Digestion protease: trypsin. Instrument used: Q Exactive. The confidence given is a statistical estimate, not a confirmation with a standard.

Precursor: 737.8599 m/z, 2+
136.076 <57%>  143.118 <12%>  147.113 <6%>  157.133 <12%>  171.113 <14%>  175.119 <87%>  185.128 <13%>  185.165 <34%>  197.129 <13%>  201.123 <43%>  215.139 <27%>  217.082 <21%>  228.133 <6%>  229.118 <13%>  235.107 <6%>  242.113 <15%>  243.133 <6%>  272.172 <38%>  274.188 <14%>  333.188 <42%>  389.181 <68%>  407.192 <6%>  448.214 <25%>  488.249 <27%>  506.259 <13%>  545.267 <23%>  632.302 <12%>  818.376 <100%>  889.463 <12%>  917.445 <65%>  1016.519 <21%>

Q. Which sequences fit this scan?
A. ELSEVVWSPDGTR, 99%

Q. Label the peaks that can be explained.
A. 175.119 (y1) | 333.188 (y3) | 448.214 (y4) | 545.267 (y5) | 632.302 (y6) | 818.376 (y7) | 917.445 (y8) | 1016.519 (y9) | 243.133 (b2) | 215.139 (a2) | 201.123 (int LS) | 217.082 (int SE) | 229.118 (int EV)